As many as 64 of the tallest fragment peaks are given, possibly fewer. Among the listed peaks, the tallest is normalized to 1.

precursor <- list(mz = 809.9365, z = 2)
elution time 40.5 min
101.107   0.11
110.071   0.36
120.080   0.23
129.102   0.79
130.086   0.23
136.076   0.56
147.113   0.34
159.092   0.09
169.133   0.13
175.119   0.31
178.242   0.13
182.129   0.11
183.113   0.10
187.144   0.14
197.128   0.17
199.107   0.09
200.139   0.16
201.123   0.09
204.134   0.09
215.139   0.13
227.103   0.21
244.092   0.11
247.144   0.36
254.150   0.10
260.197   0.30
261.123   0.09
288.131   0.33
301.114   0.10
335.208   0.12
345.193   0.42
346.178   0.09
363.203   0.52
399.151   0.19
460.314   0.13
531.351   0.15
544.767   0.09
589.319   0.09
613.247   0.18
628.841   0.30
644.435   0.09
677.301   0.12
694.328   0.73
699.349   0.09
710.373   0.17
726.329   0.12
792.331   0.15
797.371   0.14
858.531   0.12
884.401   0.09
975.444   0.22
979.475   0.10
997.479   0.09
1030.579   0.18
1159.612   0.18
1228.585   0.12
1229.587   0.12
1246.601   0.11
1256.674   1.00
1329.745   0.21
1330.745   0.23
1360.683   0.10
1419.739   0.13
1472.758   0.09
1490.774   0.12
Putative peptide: KAYPEGDAE[+14.0157]IASLLK, probability 85%
Calculated mass: 1617.8614 Da
Precursor mass error: -1.8 ppm
Intensity explained: 62%
Backbone bonds with an ion: 12 of 14
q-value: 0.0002
Neutral mass: 1617.858 Da
Stretches of unproven order: G6-D7, A8-E9
Assigned peaks:
101.107   0.11 <a1>
110.071   0.36 <unassigned>
120.080   0.23 <unassigned>
129.102   0.79 <y1-H2O>
130.086   0.23 <y1-NH3>
136.076   0.56 <imm. Y>
147.113   0.34 <y1>
159.092   0.09 <unassigned>
169.133   0.13 <unassigned>
175.119   0.31 <unassigned>
178.242   0.13 <unassigned>
182.129   0.11 <b2-H2O>
183.113   0.10 <b2-NH3>
187.144   0.14 <unassigned>
197.128   0.17 <unassigned>
199.107   0.09 <int(PE-CO)>
200.139   0.16 <b2>
201.123   0.09 <int(SL)>
204.134   0.09 <unassigned>
215.139   0.13 <unassigned>
227.103   0.21 <int(PE)>
244.092   0.11 <int(GDA)>
247.144   0.36 <unassigned>
254.150   0.10 <unassigned>
260.197   0.30 <y2>
261.123   0.09 <int(YP)>
288.131   0.33 <unassigned>
301.114   0.10 <unassigned>
335.208   0.12 <a3>
345.193   0.42 <b3-H2O>
346.178   0.09 <b3-NH3>
363.203   0.52 <b3>
399.151   0.19 <int(PEGD)>
460.314   0.13 <y4>
531.351   0.15 <y5>
544.767   0.09 <b10++>
589.319   0.09 <unassigned>
613.247   0.18 <int(PEGDAE[+14.0157])>
628.841   0.30 <y12++>
644.435   0.09 <y6>
677.301   0.12 <unassigned>
694.328   0.73 <unassigned>
699.349   0.09 <unassigned>
710.373   0.17 <y13++>
726.329   0.12 <unassigned>
792.331   0.15 <unassigned>
797.371   0.14 <unassigned>
858.531   0.12 <y8>
884.401   0.09 <unassigned>
975.444   0.22 <b9>
979.475   0.10 <unassigned>
997.479   0.09 <unassigned>
1030.579   0.18 <y10>
1159.612   0.18 <y11>
1228.585   0.12 <b12-H2O>
1229.587   0.12 <b12-H2O isotope>
1246.601   0.11 <b12>
1256.674   1.00 <y12>
1329.745   0.21 <unassigned>
1330.745   0.23 <unassigned>
1360.683   0.10 <unassigned>
1419.739   0.13 <y13>
1472.758   0.09 <b14>
1490.774   0.12 <y14>

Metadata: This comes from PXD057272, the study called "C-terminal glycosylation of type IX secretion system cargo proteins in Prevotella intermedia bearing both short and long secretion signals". Sample: Prevotella intermedia ATCC 25611 = DSM 20706. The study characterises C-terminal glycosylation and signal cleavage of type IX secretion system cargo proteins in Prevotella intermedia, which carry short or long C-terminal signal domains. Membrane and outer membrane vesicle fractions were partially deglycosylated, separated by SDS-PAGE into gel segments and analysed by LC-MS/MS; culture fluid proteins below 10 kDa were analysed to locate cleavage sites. Sample conditions: strain: ATCC 25611; medium: brain-heart infusion and tryptic soy broth with hemin, vitamin K and cysteine; time: 24 h growth. Cleaved with trypsin. Recorded on Orbitrap Fusion Lumos.